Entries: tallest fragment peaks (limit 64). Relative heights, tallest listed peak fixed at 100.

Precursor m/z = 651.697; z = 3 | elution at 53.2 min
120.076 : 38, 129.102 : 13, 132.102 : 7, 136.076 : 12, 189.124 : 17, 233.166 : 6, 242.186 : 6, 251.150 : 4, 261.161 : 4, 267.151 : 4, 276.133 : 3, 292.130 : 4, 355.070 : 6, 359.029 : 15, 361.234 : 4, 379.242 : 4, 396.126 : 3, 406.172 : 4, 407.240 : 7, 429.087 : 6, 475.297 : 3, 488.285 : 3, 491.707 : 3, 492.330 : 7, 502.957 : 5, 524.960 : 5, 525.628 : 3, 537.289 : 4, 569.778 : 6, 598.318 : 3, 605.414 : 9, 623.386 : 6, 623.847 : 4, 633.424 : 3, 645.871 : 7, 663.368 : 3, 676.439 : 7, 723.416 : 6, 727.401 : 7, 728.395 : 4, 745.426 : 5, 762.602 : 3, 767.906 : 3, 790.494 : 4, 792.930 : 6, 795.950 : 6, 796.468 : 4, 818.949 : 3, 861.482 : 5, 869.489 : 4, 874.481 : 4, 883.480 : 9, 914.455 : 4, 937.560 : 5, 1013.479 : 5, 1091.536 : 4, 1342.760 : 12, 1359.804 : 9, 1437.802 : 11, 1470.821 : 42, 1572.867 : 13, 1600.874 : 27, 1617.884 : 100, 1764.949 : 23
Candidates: {"IKHILANFKNYQFFIG": 0.99}
Modifications: none | Formula: C96H141N23O21 | Protein match: Translationally-controlled tumor protein (TPT1, P13693) | Taxon: Homo sapiens | Order taken from the database: I1-K2, A6-N7, K9-Y11, I15-G16
Fragment ions: imm(Y) 136.076, y2+ 189.124, int(FI-CO) 233.166, b2+ 242.186, int(HI) 251.150, int(FI) 261.161, int(QF) 276.133, int(YQ) 292.130, b3-H2O+ 361.234, b3+ 379.242, int(NYQ) 406.172, b4-NH3+ 475.297, b4+ 492.330, b5+ 605.414, b11-NH3++ 663.368, b12-NH3++ 727.401, b7+ 790.494, b14-NH3++ 874.481, b8+ 937.560, b11+ 1342.760, b12+ 1470.821, b13-NH3+ 1600.874, b13+ 1617.884, b14+ 1764.949

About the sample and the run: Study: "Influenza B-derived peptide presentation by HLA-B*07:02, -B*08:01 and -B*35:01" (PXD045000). In terms of species, the sample is from Homo sapiens. Sample conditions: strain: C1R.B*07:02; material: B-lymphoblastoid cells; genotype: transfected with HLA-B*07:02; treatment: uninfected; extract: HLA class I peptides immunopurified with W6/32 antibody; fraction: pool 6. A protease was not used on the sample before the peptides were measured. The instrument used was Q Exactive.